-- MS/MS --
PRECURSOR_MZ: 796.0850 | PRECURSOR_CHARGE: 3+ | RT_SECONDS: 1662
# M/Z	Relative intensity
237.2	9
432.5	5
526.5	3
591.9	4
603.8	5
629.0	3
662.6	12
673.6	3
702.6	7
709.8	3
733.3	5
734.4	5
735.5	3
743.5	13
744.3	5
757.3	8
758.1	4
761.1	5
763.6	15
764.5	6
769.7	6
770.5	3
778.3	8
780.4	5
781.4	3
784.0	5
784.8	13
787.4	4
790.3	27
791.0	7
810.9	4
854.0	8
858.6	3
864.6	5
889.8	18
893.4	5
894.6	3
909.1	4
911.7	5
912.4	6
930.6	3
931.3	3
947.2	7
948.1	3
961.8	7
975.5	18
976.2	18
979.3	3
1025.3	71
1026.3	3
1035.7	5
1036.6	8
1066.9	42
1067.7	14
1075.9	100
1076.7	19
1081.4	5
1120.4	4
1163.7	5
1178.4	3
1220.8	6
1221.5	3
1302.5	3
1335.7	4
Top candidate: VHTVGN[+0.9840]AIMSGIGIGDKPVTGYAK (outside chance, 35%)
Precursor neutral mass: 2385.233 Da
Peaks accounted for: b2 237.2; y23-H2O+++ 757.3; precursor-H2O+++ 790.3; y17++ 854.0; y18++ 889.8; y19++ 947.2; y20++ or b20++ 975.5; y21++ 1025.3; y10 1035.7; y22-H2O++ or y22-NH3++ 1066.9; y22++ 1075.9

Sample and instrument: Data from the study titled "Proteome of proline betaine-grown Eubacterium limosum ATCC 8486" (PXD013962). organism=Eubacterium limosum. Anaerobic cultures harvested at OD600 0.45; cryogrinding, RIPA and urea/thiourea lysis, TCA precipitation, trypsin digestion; 2D LC (high-pH C18, 8 fractions, then low-pH C18) on Orbitrap Fusion with CID/ETD ion-trap MS2. Conditions of this sample: strain: ATCC 8486; material: cells; medium: defined medium with 50 mM proline betaine; treatment: growth substrate proline betaine. Protease: trypsin. Source instrument: Orbitrap Fusion. Low-resolution MS/MS; allow 0.5 m/z on fragment masses.